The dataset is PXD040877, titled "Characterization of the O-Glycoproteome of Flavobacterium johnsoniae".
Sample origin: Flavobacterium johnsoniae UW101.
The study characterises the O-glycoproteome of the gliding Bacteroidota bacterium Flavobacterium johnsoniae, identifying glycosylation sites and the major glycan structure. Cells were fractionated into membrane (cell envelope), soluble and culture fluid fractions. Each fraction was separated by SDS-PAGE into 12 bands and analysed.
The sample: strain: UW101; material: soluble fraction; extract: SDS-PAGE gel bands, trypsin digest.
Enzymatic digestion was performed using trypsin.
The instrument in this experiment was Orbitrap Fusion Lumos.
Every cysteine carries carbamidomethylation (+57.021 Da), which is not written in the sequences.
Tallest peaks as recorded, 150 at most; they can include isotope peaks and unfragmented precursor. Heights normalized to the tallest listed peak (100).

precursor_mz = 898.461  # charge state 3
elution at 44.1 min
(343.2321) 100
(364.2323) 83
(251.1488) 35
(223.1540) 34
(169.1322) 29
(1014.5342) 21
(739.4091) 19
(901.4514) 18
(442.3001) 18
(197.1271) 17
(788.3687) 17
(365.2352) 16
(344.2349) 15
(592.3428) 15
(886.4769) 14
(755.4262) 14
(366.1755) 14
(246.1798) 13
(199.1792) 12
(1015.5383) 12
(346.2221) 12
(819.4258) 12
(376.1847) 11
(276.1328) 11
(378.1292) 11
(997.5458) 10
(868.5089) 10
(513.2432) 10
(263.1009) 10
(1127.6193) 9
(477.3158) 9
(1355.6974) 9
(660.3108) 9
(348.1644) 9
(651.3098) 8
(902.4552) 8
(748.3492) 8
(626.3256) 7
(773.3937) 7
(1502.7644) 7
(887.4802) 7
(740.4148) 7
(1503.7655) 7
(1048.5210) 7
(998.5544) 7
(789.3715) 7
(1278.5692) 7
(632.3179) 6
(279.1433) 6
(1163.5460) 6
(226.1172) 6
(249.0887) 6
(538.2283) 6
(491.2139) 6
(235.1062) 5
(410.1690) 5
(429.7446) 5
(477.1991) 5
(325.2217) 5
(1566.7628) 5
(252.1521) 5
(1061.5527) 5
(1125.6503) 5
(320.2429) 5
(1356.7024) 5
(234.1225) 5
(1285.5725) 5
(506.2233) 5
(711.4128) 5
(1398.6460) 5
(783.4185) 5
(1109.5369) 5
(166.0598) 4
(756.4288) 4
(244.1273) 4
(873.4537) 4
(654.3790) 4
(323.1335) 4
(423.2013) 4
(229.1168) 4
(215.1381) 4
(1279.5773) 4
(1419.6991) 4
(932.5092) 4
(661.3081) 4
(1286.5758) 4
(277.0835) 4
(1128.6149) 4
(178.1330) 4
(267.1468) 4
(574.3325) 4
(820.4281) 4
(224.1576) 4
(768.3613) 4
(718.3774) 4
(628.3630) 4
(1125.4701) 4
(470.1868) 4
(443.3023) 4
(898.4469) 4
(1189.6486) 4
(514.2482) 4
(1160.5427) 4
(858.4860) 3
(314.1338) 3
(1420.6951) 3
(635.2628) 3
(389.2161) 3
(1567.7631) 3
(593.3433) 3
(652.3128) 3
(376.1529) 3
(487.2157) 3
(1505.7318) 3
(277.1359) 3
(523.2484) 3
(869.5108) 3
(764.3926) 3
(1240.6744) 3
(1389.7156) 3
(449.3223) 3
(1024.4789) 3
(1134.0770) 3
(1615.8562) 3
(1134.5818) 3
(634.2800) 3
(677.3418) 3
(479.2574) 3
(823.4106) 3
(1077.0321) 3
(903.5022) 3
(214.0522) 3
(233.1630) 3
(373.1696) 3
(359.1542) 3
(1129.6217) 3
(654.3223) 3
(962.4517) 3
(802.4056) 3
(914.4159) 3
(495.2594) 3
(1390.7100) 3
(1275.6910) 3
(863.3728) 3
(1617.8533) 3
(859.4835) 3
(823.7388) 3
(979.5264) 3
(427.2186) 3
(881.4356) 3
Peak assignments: 246.18 is y(2) | 343.23 is y(3) | 442.30 is y(4) | 718.38 is y(6) | 819.43 is y(7) | 932.51 is y(8) | 1061.55 is y(9) | 1189.65 is y(10) | 1419.70 is y(12) | 1566.76 is y(13) | 364.23 is b(3) | 477.32 is b(4) | 592.34 is b(5) | 739.41 is b(6) | 886.48 is b(7) | 1014.53 is b(8) | 1127.62 is b(9) | 1389.72 is b(11) | 881.44 is b(14)^2+ | 325.22 is y(3)-H2O | 654.38 is y(6)-CH4SO | 755.43 is y(7)-CH4SO | 868.51 is y(8)-CH4SO | 997.55 is y(9)-CH4SO | 1125.65 is y(10)-CH4SO | 1240.67 is y(11)-CH4SO | 1355.70 is y(12)-CH4SO | 1502.76 is y(13)-CH4SO | 1615.86 is y(14)-CH4SO | 346.22 is b(3)-H2O | 574.33 is b(5)-H2O | 199.18 is a(2) | 449.32 is a(4) | 711.41 is a(6) | 858.49 is a(7) | 359.15 is int(DDK) | 366.18 is int(HID) | 373.17 is int(DKE) | 376.15 is int(M(+15.99)EV) | 376.18 is int(IDF) | 378.13 is int(FDD) | 389.22 is int(FQL) | 410.17 is int(DFF) | 423.20 is int(FFQ) | 477.20 is int(TM(+15.99)EV) | 479.26 is int(LHID) | 491.21 is int(LFDD) | 506.22 is int(FDDK) | 513.24 is int(HIDF) | 523.25 is int(IDFF) | 538.23 is int(DFFQ) | 344.23 is y(3) isotope | 365.24 is b(3) isotope | 443.30 is y(4) isotope | 514.25 is int(HIDF) isotope | 593.34 is b(5) isotope | 740.41 is b(6) isotope | 756.43 is y(7)-CH4SO isotope | 820.43 is y(7) isotope | 859.48 is a(7) isotope | 869.51 is y(8)-CH4SO isotope | 887.48 is b(7) isotope | 998.55 is y(9)-CH4SO isotope | 1015.54 is b(8) isotope | 1128.61 is b(9) isotope | 1129.62 is b(9) 2nd isotope | 1356.70 is y(12)-CH4SO isotope | 1390.71 is b(11) isotope | 1420.70 is y(12) isotope | 1503.77 is y(13)-CH4SO isotope | 1567.76 is y(13) isotope
Sequence: ILHIDFFQLFDDKEITM(+15.99)EVPVK [fairly confident, 95%]; else IHLIDFFQLFDDKEITM(+15.99)EVPVK [doubtful, 5%]
Two adjacent residues could be the other way round.
Mods: oxidation on M17 | Calculated mass: 2692.3822 Da | Share of listed intensity explained: 58% | Backbone bonds with an ion: 17 of 21 | Protein match: Large ribosomal subunit protein bL25 (rplY, A5FKV4) | Residues: 86-107 | Organism: Flavobacterium johnsoniae | Neutral mass: 2692.361 Da